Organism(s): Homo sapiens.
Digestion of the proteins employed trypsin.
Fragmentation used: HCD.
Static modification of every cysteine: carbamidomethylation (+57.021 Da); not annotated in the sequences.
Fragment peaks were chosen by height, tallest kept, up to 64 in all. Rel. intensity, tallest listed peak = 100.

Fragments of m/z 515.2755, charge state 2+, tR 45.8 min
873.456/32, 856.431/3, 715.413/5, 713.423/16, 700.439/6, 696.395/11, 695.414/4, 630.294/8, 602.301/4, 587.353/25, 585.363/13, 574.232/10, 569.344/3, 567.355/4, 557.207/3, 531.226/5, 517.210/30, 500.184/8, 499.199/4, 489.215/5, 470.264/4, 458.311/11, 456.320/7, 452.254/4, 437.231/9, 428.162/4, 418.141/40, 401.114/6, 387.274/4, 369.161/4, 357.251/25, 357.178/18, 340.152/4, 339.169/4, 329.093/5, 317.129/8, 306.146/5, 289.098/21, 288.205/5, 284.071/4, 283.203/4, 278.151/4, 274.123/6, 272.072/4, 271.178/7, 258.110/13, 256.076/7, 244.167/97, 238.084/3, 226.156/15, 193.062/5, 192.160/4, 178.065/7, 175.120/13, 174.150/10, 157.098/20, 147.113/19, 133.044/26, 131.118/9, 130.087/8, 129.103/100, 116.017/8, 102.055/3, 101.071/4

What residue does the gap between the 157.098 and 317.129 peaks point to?
Between the peaks lies a gap of 160.031, matching cysteine (C) with carbamidomethylation, for which the residue mass is 160.031.

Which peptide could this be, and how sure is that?
[Carbamyl]-ICQEVLPK [confident, 99%]

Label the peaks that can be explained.
129.103  a1
244.167  y2
418.141  internal CQE
873.456  y7
517.210  internal CQEV
133.044  imm(C(cam))
357.251  y3
289.098  internal CQ
157.098  b1
147.113  y1
357.178  internal QEV
713.423  y6
226.156  y2-H2O
585.363  y5
258.110  internal QE
696.395  y6-NH3
574.232  b4
437.231  y7 2+
130.087  y1-NH3
317.129  b2
456.320  y4
470.264  internal QEVL
695.414  y6-H2O
428.162  b3-NH3
567.355  y5-H2O
101.071  imm(Q)
339.169  internal QEV-H2O
856.431  y7-NH3
102.055  imm(E)
557.207  b4-NH3

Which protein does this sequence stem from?
Protein NipSnap homolog 2 (NIPSNAP2, O75323), residues 92 to 99.

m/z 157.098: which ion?
The peak at m/z 157.098 is the ion b1, which here means the first residue (I), charge 1+.

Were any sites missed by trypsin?
No site was missed.